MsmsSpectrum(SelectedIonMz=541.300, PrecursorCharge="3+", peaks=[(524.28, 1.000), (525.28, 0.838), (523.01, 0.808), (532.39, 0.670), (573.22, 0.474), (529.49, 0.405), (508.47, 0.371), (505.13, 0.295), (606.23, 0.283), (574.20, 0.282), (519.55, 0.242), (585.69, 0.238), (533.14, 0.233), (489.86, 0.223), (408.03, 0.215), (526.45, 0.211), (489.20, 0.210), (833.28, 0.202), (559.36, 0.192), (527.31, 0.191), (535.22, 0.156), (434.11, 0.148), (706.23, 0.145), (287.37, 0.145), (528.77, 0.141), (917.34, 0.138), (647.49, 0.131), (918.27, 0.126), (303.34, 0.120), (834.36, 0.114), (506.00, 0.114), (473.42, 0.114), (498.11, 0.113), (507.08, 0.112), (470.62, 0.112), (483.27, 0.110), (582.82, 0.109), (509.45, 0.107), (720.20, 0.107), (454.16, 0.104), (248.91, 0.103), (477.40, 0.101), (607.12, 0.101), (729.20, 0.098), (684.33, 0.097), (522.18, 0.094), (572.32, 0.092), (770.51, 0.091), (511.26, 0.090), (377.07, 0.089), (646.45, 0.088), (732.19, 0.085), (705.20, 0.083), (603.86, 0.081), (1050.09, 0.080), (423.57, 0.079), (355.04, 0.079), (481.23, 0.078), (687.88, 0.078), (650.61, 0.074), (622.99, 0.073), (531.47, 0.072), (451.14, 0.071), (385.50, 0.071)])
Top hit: LPLPVYSFVTAGTEK
Estimated probability: 0.90
Chemical formula: C77H120N16O22 | Calculated mass: 1620.8763 Da | Matched intensity: 20% | Bonds covered: 8 of 14 | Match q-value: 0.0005 | Order not fixed by the main ion series: L1-P2, L3-Y6, T13-K15
Assigned peaks: y3 at 377.07, b7++ at 385.50, y4 at 434.11, y9++ at 470.62, y5 at 505.13, y5 iso1 at 506.00, b9++ at 508.47, prec-H2O+++ at 535.22, b10++ at 559.36, y6 at 606.23, y6 iso1 at 607.12, y7 at 705.20, y13++ at 706.23, b7 at 770.51, b8 at 917.34

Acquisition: The sample material stems from Ceratopteris richardii. Native protein complexes of fern (Ceratopteris richardii) frond extract were separated by size exclusion chromatography to profile co-fractionating proteins. Runs are consecutive fractions of a single separation, with no treatment comparison. The sample: run type: fraction series; material: frond extract; extract: native extract, size exclusion chromatography. The peptides come from proteins digested with trypsin. MS used: Orbitrap Fusion. Fragments were measured at unit resolution, so match them within 0.5 m/z.